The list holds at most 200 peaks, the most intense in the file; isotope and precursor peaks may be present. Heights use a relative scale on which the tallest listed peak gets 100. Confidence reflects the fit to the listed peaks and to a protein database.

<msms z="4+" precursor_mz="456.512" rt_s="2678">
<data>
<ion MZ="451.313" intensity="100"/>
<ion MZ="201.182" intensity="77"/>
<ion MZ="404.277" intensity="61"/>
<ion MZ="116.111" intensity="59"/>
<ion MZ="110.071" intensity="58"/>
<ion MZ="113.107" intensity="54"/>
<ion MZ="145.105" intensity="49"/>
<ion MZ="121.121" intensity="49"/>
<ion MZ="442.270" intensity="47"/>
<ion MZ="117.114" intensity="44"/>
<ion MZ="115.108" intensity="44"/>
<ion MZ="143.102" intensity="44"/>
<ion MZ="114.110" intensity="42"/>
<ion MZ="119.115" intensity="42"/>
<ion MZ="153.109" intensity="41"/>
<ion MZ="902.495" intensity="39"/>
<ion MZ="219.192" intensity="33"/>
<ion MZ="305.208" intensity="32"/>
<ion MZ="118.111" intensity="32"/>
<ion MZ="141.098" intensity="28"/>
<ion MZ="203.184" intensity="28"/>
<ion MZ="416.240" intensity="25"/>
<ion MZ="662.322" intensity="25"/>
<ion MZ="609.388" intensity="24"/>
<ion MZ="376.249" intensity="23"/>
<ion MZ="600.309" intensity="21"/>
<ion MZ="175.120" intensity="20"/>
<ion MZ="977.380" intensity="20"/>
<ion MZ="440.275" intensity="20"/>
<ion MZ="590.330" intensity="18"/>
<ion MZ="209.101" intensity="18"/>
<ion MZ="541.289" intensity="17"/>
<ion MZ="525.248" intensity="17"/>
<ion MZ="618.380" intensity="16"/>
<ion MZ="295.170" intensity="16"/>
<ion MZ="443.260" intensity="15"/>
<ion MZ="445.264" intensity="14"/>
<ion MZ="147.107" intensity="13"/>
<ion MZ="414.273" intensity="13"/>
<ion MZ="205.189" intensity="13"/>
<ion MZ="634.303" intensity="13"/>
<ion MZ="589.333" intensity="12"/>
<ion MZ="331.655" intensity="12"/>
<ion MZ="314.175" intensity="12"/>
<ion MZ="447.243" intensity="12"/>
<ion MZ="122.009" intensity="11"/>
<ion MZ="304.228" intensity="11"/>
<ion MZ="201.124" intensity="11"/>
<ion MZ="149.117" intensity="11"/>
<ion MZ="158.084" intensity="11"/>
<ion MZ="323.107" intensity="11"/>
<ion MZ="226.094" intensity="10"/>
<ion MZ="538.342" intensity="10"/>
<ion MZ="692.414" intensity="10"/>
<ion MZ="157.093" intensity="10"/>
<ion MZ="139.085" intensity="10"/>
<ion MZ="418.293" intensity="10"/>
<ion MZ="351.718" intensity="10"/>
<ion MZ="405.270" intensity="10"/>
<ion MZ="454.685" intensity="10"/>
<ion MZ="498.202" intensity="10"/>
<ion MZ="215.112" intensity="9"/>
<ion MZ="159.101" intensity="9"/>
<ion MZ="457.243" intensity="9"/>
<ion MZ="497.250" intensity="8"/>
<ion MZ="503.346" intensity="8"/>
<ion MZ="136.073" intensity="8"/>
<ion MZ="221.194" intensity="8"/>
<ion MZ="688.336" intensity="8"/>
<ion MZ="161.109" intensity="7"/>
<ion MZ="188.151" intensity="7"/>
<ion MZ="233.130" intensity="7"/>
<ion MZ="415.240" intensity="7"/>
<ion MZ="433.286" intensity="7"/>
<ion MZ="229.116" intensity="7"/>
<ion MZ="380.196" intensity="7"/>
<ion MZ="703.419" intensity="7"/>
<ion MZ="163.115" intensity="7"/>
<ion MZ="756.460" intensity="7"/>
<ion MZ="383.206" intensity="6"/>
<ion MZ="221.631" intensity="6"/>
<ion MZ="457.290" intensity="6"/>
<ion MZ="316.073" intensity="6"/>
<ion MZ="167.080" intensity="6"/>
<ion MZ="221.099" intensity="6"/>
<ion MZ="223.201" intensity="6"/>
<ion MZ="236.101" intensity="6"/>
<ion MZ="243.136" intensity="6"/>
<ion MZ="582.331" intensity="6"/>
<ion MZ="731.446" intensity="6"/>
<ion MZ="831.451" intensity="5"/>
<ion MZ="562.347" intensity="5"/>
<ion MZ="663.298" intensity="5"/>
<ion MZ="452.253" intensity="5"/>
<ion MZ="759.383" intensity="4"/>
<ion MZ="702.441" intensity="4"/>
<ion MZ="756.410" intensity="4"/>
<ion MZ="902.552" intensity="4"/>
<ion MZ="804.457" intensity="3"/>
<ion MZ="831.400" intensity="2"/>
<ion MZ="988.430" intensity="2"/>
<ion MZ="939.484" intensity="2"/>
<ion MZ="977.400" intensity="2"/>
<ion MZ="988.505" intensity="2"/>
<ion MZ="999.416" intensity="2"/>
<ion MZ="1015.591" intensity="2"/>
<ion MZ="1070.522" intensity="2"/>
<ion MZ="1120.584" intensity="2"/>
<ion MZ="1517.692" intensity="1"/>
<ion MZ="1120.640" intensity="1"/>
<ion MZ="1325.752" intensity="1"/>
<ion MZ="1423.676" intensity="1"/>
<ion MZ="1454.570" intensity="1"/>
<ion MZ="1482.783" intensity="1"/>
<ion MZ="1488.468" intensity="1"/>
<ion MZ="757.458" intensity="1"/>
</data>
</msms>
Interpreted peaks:
mz,ion
451.313,y1 +K[iTRAQ8plex]
442.270,b1 +[iTRAQ8plex]-H
589.333,b2 +F
295.170,b2^2+
351.718,b3^2+ +L
831.451,b4 +E
416.240,b4^2+
902.495,b5 +A
1015.591,b6 +I
414.273,a1
452.253,parent-NH3^4+
110.071,imm(H)
305.208,tag ion
113.107,reporter ion
114.110,reporter ion
115.108,reporter ion
116.111,reporter ion
117.114,reporter ion
118.111,reporter ion
119.115,reporter ion
121.121,reporter ion
Peptide call: [iTRAQ8plex]-HFLEAIENNK[iTRAQ8plex]
Match confidence: near certain
Lower-ranked matches: none close
Chemical formula: C68[13C]14H131N21[15N]2O23
Explained intensity: 39%
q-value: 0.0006
Source protein: Zinc finger CCCH domain-containing protein 15 (ZC3H15, Q8WU90)
Observed mass: 1822.019 Da
Order not fixed by the main ion series: E7-N9

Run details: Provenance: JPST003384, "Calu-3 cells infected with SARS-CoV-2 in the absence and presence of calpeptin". The sample originates from Homo sapiens. The digest was prepared with trypsin. Spectra from TripleTOF 5600.